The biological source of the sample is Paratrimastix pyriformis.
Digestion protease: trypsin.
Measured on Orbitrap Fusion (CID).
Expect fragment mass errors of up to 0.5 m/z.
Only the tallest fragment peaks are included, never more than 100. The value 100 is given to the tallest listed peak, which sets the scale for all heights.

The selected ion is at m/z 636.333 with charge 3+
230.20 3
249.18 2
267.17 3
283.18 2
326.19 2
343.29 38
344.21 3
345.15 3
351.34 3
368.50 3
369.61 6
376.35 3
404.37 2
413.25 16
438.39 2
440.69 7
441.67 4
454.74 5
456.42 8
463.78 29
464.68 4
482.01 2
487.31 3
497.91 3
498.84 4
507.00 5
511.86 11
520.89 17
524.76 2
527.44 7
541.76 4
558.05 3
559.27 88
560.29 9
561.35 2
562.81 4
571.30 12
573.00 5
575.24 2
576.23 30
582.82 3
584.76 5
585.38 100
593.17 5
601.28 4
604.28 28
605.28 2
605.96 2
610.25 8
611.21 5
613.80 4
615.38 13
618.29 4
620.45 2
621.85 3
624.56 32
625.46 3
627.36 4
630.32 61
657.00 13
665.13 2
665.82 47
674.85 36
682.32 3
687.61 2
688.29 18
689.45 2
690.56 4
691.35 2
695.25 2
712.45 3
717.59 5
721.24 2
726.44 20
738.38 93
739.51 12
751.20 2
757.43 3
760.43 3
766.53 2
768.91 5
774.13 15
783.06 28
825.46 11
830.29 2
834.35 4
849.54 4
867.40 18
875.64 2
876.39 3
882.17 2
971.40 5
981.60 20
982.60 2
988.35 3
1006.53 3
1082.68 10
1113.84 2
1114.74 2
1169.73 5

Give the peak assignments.
y_3 at 343.29; b_5²⁺ at 413.25; b_6²⁺ at 463.78; b_7-H2O²⁺ at 511.86; b_7²⁺ at 520.89; y_5 at 527.44; y_10²⁺ at 541.76; b_3 at 559.27; b_3 M+1 at 560.29; b_8-H2O²⁺ at 576.23; b_8²⁺ at 585.38; y_11²⁺ at 610.25; precursor-H2O³⁺ at 630.32; y_12-H2O²⁺ at 665.82; y_12²⁺ at 674.85; b_4 at 688.29; b_4 M+1 at 689.45; b_11²⁺ at 726.44; y_7 at 738.38; y_7 M+1 at 739.51; b_12-H2O²⁺ at 774.13; b_12²⁺ at 783.06; b_5 at 825.46; y_8 at 867.40; y_9 at 981.60; y_9 M+1 at 982.60

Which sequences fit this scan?
  (tmt)-TLDEHTNEPNAIPAR (confidence 0.99)

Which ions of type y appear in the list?
y3, y5, y7, y8, y9, y10, y11 and y12.

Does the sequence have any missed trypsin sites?
No.

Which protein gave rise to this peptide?
E3 ubiquitin-protein ligase HECTD1 (PAPYR_4495, A0ABQ8UJP5), residues 1121 to 1135 (not unique: other genes encoding it, 21).